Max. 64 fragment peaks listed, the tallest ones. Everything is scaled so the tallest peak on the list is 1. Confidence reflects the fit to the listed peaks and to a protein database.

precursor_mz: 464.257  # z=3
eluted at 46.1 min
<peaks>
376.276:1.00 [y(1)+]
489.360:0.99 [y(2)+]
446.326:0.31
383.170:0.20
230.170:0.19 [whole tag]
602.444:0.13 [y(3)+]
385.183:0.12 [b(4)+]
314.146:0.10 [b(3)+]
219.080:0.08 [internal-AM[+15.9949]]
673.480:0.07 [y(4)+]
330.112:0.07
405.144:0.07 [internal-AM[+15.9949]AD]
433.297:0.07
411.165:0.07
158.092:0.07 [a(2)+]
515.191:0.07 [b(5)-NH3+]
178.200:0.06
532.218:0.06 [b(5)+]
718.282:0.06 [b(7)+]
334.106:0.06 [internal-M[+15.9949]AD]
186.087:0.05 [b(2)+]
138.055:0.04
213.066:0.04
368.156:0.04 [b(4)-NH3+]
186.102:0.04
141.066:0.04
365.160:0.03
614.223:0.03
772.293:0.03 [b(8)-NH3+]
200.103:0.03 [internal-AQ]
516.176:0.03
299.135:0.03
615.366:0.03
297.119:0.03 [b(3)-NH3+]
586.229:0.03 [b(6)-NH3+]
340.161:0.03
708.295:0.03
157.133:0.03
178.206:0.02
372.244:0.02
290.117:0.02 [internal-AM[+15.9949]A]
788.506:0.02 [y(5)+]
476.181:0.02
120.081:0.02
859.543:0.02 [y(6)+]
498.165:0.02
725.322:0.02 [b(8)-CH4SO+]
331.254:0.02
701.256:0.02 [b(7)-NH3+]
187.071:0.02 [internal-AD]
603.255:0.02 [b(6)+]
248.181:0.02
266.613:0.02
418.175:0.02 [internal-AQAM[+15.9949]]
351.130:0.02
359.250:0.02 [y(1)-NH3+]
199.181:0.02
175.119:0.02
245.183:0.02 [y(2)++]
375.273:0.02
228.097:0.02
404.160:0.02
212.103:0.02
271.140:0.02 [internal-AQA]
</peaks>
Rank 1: NAQAM[+15.9949]ADALLK[+229.1629]
Est. probability: 99%
Alternatives: none in contention
PTMs: oxidation on M5 and a TMT 6/10/11-plex tag on K11
Formula: C56[13C]4H104N15[15N]O19S
Matched intensity: 70%
Bond coverage: 9 of 10
Protein: Serine hydroxymethyltransferase, mitochondrial (Shmt2, Q9CZN7)
Location: 357-367
Organism: Mus musculus
Neutral mass: 1389.749 Da

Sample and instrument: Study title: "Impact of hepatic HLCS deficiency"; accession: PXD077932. The sample originates from Mus musculus. Conditions of this sample: run type: fraction series; material: liver; genotype: Hlcs floxed; time: 24 h fasted; tmt mix: eGFP-injected control and iCre-injected Hlcs liver knockout; fraction: 23. The digestion used trypsin. MS2 spectra: HCD, acquired on Orbitrap Fusion Lumos.